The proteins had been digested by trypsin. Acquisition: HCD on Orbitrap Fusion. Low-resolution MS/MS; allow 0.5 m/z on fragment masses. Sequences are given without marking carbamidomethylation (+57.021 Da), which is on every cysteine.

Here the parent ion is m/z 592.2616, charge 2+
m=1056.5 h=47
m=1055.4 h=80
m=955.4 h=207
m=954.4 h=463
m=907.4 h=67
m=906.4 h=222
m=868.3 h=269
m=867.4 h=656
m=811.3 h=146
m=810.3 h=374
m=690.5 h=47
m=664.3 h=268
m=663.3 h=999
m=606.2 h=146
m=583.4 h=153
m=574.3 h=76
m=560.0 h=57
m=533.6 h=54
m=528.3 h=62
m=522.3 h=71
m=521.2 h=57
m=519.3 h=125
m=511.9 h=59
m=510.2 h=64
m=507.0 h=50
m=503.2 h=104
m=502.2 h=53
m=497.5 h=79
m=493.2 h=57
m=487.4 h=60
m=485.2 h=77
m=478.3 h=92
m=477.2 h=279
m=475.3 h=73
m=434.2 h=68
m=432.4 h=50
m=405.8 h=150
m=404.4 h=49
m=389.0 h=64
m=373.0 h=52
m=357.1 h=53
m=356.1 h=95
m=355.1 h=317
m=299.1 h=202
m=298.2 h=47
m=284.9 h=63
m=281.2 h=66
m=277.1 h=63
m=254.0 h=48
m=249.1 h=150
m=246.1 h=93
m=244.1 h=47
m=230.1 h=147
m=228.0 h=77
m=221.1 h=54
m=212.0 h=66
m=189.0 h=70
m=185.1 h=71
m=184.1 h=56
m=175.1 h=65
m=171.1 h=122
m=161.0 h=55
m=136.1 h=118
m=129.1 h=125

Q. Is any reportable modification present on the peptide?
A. No modifications to list.

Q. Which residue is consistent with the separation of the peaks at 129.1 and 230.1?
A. The gap equals 101.0 and corresponds to threonine (T), which has a residue mass of 101.0.

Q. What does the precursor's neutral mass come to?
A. 1182.509 Da [(m/z − 1.00728) × 2].

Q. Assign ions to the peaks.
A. {"175.1": "y1+", "246.1": "y2+", "477.2": "y4+", "606.2": "y5+", "663.3": "y6+", "810.3": "y7+", "405.8": "y7++", "867.4": "y8+", "434.2": "y8++", "954.4": "y9+", "1055.4": "y10+", "528.3": "y10++", "129.1": "b2+", "230.1": "b3+", "521.2": "b6+", "519.3": "y10-H2O++", "212.0": "b3-H2O+", "299.1": "b4-H2O+", "503.2": "b6-H2O+", "583.4": "parent-H2O++", "478.3": "y4+ iso1", "664.3": "y6+ iso1", "811.3": "y7+ iso1", "868.3": "y8+ iso1", "955.4": "y9+ iso1", "1056.5": "y10+ iso1"}

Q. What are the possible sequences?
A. GATSGFGEACAR 0.99

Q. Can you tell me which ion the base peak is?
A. Peak at m/z 663.3, assigned y6+: the last 6 residues (GEACAR), charge 1+.